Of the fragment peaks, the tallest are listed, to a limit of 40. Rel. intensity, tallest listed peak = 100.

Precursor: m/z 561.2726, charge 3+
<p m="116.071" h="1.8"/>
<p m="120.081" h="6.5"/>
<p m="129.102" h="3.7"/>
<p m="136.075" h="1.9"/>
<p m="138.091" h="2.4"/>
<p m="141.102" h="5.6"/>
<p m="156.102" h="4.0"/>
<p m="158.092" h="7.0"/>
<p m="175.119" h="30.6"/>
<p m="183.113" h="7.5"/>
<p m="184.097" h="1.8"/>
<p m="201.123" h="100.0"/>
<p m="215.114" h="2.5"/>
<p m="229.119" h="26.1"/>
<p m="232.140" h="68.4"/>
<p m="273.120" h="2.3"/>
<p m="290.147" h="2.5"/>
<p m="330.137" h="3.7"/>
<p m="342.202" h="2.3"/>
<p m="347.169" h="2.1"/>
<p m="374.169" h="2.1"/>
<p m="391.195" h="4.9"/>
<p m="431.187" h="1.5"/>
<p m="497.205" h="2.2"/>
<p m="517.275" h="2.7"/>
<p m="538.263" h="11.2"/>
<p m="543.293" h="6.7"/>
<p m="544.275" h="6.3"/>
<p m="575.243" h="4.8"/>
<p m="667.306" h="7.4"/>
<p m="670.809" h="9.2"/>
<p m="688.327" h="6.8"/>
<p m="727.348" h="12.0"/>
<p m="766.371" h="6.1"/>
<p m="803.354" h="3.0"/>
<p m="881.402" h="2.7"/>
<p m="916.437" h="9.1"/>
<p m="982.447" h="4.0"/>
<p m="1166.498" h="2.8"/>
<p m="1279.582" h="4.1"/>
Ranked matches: {"DLLSDRTDVEFTDR": "99%"}
Modified residues: none
Chemical formula: C70H112N20O28
Mass error: +0.3 ppm
Backbone bonds with an ion: 10 of 13
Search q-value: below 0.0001
Precursor neutral mass: 1680.796 Da
Residues the ladder does not order: D1-L2, S4-R6
Annotation:
  201.123 a2
  175.119 y1
  229.119 b2
  727.348 y12 2+
  538.263 y4
  670.809 y11 2+
  916.437 b8
  667.306 y5
  158.092 y1-NH3
  688.327 b12-NH3 2+
  120.081 immonium F
  766.371 y6
  391.195 y3
  982.447 y8
  881.402 y7
  290.147 y2
  273.120 y2-NH3
  342.202 b3
  374.169 y3-NH3

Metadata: Biological source: Microbacterium sp. Recorded for this sample: strain: HG3. Digestion enzyme: trypsin. The instrument in this experiment was Q Exactive HF.